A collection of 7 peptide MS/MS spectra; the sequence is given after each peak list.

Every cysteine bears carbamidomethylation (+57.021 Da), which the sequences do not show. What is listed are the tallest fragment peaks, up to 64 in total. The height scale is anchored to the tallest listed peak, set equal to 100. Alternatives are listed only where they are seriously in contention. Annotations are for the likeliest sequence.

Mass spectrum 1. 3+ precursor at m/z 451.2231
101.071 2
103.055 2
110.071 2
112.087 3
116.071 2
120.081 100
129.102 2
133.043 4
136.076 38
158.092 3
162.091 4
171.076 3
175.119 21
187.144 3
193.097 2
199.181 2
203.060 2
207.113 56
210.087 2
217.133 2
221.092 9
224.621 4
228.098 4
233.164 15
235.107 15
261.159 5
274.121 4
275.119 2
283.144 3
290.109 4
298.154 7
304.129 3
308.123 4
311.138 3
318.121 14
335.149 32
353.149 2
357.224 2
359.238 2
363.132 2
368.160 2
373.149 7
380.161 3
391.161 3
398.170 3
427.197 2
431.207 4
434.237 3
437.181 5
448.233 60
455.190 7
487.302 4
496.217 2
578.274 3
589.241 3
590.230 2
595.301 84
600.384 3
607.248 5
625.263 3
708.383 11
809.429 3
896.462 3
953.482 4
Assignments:
y(1) 175.119
y(2) 335.149
y(3) 448.233
y(3)(2+) 224.621
y(4) 595.301
y(4)(2+) 298.154
y(5) 708.383
y(6) 809.429
y(7) 896.462
y(8) 953.482
b(2) 235.107
b(3) 398.170
b(4) 455.190
y(1)-NH3 158.092
y(2)-NH3 318.121
y(3)-NH3 431.207
y(4)-NH3 578.274
b(3)-H2O 380.161
b(4)-H2O 437.181
b(6)-H2O 625.263
a(2) 207.113
a(4) 427.197
internal YG-CO 193.097
internal YG 221.092
internal LF-CO 233.164
internal LF 261.159
internal LC 274.121
internal FY-CO 283.144
internal YGS-H2O 290.109
internal YGS 308.123
internal FY 311.138
internal FYG 368.160
immonium R-NH3 112.087
immonium F 120.081
immonium C(cam) 133.043
immonium Y 136.076
Sequence: SFYGSTLFLCR isolated at M+1
Confidence in the match: very high, 99%
Theoretical neutral mass: 1349.6438 Da

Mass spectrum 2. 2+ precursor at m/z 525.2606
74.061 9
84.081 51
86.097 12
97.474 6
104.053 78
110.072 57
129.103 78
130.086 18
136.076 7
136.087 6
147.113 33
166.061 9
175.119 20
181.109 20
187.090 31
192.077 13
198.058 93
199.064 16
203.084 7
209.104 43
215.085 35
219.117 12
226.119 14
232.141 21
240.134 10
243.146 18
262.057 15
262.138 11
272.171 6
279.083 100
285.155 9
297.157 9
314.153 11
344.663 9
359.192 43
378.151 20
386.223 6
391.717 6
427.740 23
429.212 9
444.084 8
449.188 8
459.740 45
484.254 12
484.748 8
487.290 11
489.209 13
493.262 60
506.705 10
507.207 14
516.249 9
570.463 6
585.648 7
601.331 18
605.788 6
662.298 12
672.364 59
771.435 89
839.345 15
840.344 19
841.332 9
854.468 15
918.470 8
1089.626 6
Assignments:
y(1) 147.113
y(2) 262.138
y(3) 359.192
y(4) 487.290
y(5) 601.331
y(6) 672.364
y(7) 771.435
y(7)(2+) 386.223
y(8) 918.470
y(8)(2+) 459.740
b(2) 279.083
b(3) 378.151
b(4) 449.188
y(1)-H2O 129.103
y(1)-NH3 130.086
y(8)-CH4SO 854.468
y(8)-CH4SO(2+) 427.740
b(2)-CH4SO 215.085
b(3)-CH4SO 314.153
precursor-CH4SO(2+) 493.262
precursor-H2O(2+) 516.249
internal VAN 285.155
immonium K-NH3 84.081
immonium M 104.053
Sequence: MM[Oxidation]VANKPDK
Confidence in the match: very high, 98%
Theoretical neutral mass: 1048.5045 Da | Precursor error: +2.0 ppm

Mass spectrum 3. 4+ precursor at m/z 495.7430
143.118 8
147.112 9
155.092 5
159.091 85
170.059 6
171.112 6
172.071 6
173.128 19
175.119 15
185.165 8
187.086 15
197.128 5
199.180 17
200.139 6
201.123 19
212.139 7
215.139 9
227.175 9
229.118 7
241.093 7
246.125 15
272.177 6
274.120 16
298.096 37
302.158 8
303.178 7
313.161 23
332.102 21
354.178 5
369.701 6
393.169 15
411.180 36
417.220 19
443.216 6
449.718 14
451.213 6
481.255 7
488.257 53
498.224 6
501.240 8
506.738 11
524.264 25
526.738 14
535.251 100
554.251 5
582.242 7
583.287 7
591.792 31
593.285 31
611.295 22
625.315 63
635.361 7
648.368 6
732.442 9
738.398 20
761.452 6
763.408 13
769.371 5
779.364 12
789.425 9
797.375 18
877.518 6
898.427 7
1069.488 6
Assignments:
y(1) 175.119
y(3) 303.178
y(4) 417.220
y(5) 488.257
y(6) 625.315
y(6)(2+) 313.161
y(7) 738.398
y(7)(2+) 369.701
y(8) 898.427
y(8)(2+) 449.718
y(9)(2+) 506.738
y(10) 1069.488
y(10)(2+) 535.251
y(11)(2+) 591.792
b(2) 298.096
b(3) 411.180
b(4) 524.264
b(5) 611.295
b(6) 797.375
y(9)-NH3(2+) 498.224
y(10)-NH3(2+) 526.738
b(3)-H2O 393.169
b(5)-H2O 593.285
b(6)-H2O 779.364
a(6) 769.371
internal LG-CO 143.118
internal LG 171.112
internal GN 172.071
internal LS-CO 173.128
internal IL-CO 199.180
internal LS 201.123
internal IL 227.175
internal CI-CO 246.125
internal CI 274.120
internal GNC 332.102
immonium W 159.091
Sequence: HCILSWLGNCLHANAGR isolated at M+1
Confidence in the match: very high, 99%
Theoretical neutral mass: 1977.9414 Da

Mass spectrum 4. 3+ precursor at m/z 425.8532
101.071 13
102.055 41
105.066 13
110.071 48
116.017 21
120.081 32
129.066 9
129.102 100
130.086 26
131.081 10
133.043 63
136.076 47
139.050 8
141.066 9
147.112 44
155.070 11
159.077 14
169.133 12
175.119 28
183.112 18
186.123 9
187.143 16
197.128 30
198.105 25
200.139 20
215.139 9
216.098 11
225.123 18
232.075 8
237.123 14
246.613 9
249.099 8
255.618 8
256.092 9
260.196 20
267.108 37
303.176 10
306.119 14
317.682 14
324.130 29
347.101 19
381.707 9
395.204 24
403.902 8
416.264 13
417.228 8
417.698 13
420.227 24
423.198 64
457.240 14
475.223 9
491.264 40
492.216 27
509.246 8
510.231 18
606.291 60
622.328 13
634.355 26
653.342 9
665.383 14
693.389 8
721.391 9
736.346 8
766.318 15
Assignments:
y(1) 147.112
y(2) 260.196
y(3) 420.227
y(4) 491.264
y(5) 606.291
y(6) 766.318
b(2) 267.108
b(3) 324.130
b(4) 423.198
b(5) 510.231
b(5)(2+) 255.618
y(1)-H2O 129.102
y(1)-NH3 130.086
b(2)-H2O 249.099
b(3)-H2O 306.119
b(5)-H2O 492.216
b(5)-H2O(2+) 246.613
a(4) 395.204
internal CDA 347.101
immonium E 102.055
immonium H 110.071
immonium C(cam) 133.043
Sequence: HEGVSCDACLK
Confidence in the match: very high, 99%
Theoretical neutral mass: 1274.5384 Da | Precursor error: -0.5 ppm

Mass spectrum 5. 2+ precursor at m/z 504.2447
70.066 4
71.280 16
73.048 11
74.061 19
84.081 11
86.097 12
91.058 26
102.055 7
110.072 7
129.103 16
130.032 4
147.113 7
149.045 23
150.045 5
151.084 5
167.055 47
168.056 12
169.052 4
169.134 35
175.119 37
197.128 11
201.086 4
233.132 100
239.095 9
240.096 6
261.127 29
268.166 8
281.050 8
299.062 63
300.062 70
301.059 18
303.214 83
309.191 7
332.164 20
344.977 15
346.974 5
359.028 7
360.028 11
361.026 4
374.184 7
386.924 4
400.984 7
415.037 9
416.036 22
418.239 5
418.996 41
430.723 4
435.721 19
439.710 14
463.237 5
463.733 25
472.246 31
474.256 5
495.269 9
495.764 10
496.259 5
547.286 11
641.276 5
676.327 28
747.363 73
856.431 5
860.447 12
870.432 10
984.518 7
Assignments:
y(1) 175.119
y(2) 303.214
y(3) 418.239
y(4) 547.286
y(5) 676.327
y(6) 747.363
y(6)(2+) 374.184
y(7) 860.447
y(7)(2+) 430.723
b(2) 261.127
b(3) 332.164
b(2)-CH4SO 197.128
b(3)-CH4SO 268.166
b(6)-CH4SO 641.276
a(2) 233.132
precursor-CH4SO(2+) 472.246
immonium K-NH3 84.081
immonium L/I 86.097
immonium E 102.055
Sequence: M[Oxidation]LAEEDKR
Confidence in the match: very high, 99%
Theoretical neutral mass: 1006.4753 Da | Precursor error: -0.5 ppm

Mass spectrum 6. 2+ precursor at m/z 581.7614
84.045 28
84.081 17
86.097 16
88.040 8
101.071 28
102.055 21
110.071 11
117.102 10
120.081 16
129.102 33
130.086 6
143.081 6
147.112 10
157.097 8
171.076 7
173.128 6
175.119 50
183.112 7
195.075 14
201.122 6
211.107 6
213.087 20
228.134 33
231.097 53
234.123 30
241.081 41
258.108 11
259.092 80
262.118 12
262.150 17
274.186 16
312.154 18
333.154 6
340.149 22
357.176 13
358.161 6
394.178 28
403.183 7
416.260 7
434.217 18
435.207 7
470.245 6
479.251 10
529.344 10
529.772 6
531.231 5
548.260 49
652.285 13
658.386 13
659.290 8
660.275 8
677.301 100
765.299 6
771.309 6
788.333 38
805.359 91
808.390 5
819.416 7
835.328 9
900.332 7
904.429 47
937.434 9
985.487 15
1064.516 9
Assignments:
y(1) 175.119
y(2) 274.186
y(3) 434.217
y(4) 548.260
y(5) 677.301
y(6) 805.359
y(6)(2+) 403.183
y(7) 904.429
b(2) 259.092
b(3) 358.161
y(4)-NH3 531.231
y(5)-H2O 659.290
y(5)-NH3 660.275
y(6)-NH3 788.333
y(6)-H2O(2+) 394.178
b(2)-H2O 241.081
b(3)-H2O 340.149
a(1) 102.055
a(2) 231.097
internal VQ 228.134
internal QE 258.108
internal EVQ 357.176
immonium E-H2O 84.045
immonium Q 101.071
Sequence: EEVQENCVR
Confidence in the match: very high, 99%
Theoretical neutral mass: 1161.5084 Da | Precursor error: -0.2 ppm

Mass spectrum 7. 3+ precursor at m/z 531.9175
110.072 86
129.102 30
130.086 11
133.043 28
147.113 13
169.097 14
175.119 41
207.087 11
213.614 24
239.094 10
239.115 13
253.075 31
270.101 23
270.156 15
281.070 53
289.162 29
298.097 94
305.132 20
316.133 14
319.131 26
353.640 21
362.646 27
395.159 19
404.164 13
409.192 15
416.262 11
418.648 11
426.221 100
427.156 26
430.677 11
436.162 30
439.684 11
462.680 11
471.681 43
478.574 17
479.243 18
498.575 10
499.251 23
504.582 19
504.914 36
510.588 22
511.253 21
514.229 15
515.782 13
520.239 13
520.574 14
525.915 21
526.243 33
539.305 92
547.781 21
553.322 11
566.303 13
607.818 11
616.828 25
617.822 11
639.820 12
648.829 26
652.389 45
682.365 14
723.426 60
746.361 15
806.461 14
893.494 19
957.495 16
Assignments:
y(1) 175.119
y(2) 289.162
y(3) 426.221
y(3)(2+) 213.614
y(4) 539.305
y(4)(2+) 270.156
y(5) 652.389
y(6) 723.426
y(8) 957.495
y(9)(2+) 547.781
y(11)(2+) 648.829
y(12)(3+) 478.574
b(2) 298.097
b(5)(2+) 319.131
b(6)(2+) 362.646
b(7)(2+) 436.162
b(8)(2+) 471.681
y(3)-NH3 409.192
y(7)-CH4SO 806.461
y(8)-CH4SO 893.494
y(9)-CH4SO(2+) 515.782
y(11)-CH4SO(2+) 616.828
y(11)-H2O(2+) 639.820
b(6)-H2O(2+) 353.640
b(7)-H2O(2+) 427.156
b(8)-H2O(2+) 462.680
a(1) 133.043
a(2) 270.101
precursor-CH4SO(3+) 510.588
precursor-H2O(3+) 525.915
precursor-NH3(3+) 526.243
internal HT 239.115
immonium H 110.072
Sequence: CHTTHSM[Oxidation]ALIHNR
Confidence in the match: very high, 99%
Theoretical neutral mass: 1592.7300 Da | Precursor error: +0.4 ppm

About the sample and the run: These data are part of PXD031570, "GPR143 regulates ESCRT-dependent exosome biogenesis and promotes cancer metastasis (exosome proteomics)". The sample was taken from Homo sapiens. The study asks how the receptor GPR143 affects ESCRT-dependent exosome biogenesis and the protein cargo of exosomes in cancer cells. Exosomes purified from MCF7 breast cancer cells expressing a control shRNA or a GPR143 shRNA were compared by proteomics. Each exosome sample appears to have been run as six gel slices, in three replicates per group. Instrument used: Q Exactive.